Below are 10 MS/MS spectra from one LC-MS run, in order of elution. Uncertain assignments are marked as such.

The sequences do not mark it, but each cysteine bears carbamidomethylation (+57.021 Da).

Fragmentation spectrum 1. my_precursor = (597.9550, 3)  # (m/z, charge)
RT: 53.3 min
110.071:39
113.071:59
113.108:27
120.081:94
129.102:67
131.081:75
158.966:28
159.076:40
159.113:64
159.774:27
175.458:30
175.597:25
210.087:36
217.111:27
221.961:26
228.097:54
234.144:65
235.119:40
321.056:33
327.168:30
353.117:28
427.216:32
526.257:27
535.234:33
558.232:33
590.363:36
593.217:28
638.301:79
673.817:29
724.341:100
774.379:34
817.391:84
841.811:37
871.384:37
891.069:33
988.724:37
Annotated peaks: y2 at 234.14, y8 at 871.38, y11++ at 638.30, y12++ at 673.82, y13++ at 724.34, y15++ at 817.39, b2 at 159.08, y1-H2O at 129.10, b3-H2O at 228.10, b4-H2O at 327.17, a2 at 131.08, imm. H at 110.07, imm. F at 120.08
Plausible peptides:
- GTSVTAFEKDDNGHVSK - fairly confident, 90%

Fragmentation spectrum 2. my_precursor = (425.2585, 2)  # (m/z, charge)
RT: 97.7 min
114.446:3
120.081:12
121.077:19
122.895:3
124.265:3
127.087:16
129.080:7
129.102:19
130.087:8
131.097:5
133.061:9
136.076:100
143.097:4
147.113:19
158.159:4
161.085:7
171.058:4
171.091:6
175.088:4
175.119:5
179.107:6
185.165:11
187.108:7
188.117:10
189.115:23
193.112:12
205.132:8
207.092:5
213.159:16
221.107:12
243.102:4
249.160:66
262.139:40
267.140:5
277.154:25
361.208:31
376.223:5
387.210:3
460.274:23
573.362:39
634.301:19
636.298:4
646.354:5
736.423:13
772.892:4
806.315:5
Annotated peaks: y1 at 147.11, y2 at 262.14, y3 at 361.21, y4 at 460.27, y5 at 573.36, y6 at 736.42, b2 at 277.15, y1-H2O at 129.10, y1-NH3 at 130.09, a2 at 249.16, internal-IV-CO at 185.17, internal-IV at 213.16, internal-YIV at 376.22, imm. Y at 136.08
Plausible peptides:
- LYIVVDK - confident, 99%

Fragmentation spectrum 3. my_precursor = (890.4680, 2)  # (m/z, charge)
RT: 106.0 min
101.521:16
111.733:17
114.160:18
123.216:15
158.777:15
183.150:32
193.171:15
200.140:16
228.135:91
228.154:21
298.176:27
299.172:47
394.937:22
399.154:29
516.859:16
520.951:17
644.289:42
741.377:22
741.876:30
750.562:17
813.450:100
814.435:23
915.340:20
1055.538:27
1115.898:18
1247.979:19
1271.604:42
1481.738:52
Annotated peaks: y8 at 813.45, y12 at 1055.54, y14 at 1271.60, y16 at 1481.74, y16++ at 741.38, b2 at 228.14, b3 at 299.17, a2 at 200.14, internal-PIS at 298.18, y16++ isotope at 741.88
Plausible peptides:
- NLAPISEGGGAPPQGSLSK - fairly confident, 90%

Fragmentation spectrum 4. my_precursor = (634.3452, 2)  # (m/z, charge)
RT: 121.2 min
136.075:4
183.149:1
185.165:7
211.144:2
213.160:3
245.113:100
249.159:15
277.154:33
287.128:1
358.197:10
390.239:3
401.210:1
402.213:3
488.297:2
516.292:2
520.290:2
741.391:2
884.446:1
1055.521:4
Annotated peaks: y7 at 741.39, y10 at 1055.52, b2 at 213.16, a2 at 185.17, imm. Y at 136.08
Plausible peptides:
- VIANEGFGGLYK - tentative, 60%

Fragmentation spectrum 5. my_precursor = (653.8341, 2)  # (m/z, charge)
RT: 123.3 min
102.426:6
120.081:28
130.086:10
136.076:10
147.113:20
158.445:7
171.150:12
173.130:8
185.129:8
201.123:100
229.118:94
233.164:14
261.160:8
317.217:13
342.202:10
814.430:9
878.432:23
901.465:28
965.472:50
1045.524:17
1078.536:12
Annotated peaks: y1 at 147.11, y3 at 317.22, y8 at 878.43, y9 at 965.47, y10 at 1078.54, b2 at 229.12, b3 at 342.20, y1-NH3 at 130.09, y8-CH4SO at 814.43, y9-CH4SO at 901.47, a2 at 201.12
Plausible peptides:
- DLLSGEM(ox)VEAVK - fairly confident, 90%

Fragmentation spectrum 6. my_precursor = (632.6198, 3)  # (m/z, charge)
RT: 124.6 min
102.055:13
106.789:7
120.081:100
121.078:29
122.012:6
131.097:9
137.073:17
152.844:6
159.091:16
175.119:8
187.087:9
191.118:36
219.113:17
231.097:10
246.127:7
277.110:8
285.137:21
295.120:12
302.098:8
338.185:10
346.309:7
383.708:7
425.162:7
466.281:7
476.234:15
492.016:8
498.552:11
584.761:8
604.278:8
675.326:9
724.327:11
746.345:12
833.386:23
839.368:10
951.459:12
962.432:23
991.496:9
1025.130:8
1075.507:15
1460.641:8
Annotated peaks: y1 at 175.12, y2 at 338.19, y4 at 604.28, y5 at 675.33, y6 at 746.35, y7 at 833.39, y8 at 962.43, y9 at 1075.51, y13++ at 724.33, y15++ at 839.37, b2 at 219.11, a2 at 191.12, internal-TE at 231.10, internal-ADD at 302.10, imm. E at 102.06, imm. F at 120.08
Plausible peptides:
- FATEADDALESAAHEYR - confident, 99%

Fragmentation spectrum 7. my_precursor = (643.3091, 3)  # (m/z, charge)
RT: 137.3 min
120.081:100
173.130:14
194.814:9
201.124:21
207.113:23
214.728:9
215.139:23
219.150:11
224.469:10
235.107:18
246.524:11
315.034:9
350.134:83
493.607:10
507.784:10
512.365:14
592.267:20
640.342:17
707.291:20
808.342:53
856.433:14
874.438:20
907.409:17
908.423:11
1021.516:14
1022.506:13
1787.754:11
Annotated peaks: y5 at 592.27, y6 at 707.29, y7 at 808.34, y8 at 907.41, b6 at 640.34, b8 at 874.44, b9 at 1021.52, b8-H2O at 856.43, internal-VT-CO at 173.13, internal-VT at 201.12, internal-FS-CO at 207.11, internal-FS at 235.11, imm. F at 120.08
Plausible peptides:
- RPSEGIFSFVTDNESSR - fairly confident, 90%

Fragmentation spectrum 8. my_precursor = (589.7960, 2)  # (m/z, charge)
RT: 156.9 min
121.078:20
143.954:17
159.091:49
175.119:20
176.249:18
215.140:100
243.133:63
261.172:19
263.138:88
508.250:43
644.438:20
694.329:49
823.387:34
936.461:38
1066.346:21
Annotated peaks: y1 at 175.12, y4 at 508.25, y5 at 694.33, y7 at 936.46, b2 at 243.13, a2 at 215.14, imm. W at 159.09
Plausible peptides:
- ELLEWFGER - confident, 99%

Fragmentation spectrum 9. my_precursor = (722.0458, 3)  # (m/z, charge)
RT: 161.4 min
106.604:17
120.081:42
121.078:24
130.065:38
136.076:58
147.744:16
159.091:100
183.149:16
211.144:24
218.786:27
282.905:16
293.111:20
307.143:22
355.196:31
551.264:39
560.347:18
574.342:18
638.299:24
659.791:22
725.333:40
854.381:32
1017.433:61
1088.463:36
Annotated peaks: y2 at 307.14, y4 at 551.26, y5 at 638.30, y6 at 725.33, y7 at 854.38, y8 at 1017.43, y9 at 1088.46, b2 at 211.14, b10++ at 574.34, a2 at 183.15, internal-YE at 293.11, internal-PEK at 355.20, imm. F at 120.08, imm. Y at 136.08, imm. W at 159.09
Plausible peptides:
- LPEKPLVLWAYESSPFCK - fairly confident, 90%

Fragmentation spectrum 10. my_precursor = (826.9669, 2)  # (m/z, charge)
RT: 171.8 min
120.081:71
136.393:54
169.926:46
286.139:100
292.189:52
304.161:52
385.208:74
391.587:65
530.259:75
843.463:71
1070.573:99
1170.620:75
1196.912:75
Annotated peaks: y2 at 304.16, y4 at 530.26, y7 at 843.46, y9 at 1070.57, b3 at 286.14, b4 at 385.21
Plausible peptides:
- DGLVVVQVISIPEER - fairly confident, 90%

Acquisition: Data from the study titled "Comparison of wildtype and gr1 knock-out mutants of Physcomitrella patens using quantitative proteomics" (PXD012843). The sample was prepared from Physcomitrium patens. The study asks how loss of the plastid/mitochondrial glutathione reductase GR1 affects the moss proteome and redox balance. Wild-type background (redox sensor line) and gr1 knockout protonema were metabolically labelled with 15N and mixed, under low light or after 1 h of high light, with one label swap per light condition. Recorded for this sample: material: protonema; treatment: high light; time: 1 h; mixed genotypes: wild type background (plastid roGFP2 sensor line) and gr1 knockout. Digest: trypsin. Tandem mass spectra were obtained on Q Exactive by means of HCD fragmentation.